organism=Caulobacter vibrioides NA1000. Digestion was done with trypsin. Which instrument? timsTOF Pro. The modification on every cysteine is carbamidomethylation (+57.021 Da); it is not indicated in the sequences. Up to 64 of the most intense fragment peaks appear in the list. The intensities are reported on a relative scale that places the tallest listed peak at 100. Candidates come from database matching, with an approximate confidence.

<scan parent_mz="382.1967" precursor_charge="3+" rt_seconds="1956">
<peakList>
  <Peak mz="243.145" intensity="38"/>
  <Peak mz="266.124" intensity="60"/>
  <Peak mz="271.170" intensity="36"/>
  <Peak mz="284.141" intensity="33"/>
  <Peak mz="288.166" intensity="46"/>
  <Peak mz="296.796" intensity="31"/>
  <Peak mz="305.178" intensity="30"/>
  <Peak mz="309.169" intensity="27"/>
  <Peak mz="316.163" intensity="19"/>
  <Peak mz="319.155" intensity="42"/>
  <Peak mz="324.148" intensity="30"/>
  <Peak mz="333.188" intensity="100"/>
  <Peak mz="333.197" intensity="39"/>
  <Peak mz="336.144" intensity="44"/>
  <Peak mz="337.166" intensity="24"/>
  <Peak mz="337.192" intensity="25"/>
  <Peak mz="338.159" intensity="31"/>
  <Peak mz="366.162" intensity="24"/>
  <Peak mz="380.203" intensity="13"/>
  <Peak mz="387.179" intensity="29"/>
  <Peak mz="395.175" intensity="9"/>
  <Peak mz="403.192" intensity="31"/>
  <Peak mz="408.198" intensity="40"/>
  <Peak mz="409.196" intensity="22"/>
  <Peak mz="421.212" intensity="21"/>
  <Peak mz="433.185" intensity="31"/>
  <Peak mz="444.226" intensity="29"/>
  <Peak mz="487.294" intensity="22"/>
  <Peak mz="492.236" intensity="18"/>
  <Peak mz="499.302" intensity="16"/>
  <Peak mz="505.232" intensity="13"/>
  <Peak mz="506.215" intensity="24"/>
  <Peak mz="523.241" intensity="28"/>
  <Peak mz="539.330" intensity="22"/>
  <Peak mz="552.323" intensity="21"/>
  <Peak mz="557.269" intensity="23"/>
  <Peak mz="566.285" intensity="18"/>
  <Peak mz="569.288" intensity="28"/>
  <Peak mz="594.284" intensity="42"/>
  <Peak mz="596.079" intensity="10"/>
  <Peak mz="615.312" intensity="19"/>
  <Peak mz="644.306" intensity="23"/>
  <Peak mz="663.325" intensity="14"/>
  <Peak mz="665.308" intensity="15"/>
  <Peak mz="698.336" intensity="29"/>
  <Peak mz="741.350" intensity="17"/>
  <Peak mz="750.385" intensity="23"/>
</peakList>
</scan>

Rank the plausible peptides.
AWHAGAAFWK [99%]

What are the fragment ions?
266.124 -> internal-HAG, 316.163 -> y2-NH3, 324.148 -> b7-H2O²⁺, 333.188 -> y2, 395.175 -> b3, 444.226 -> y8²⁺, 505.232 -> b5-H2O, 523.241 -> b5, 594.284 -> b6, 665.308 -> b7, 750.385 -> y7

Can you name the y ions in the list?
y2, y7 and y8.

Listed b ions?
b3, b5, b6 and b7.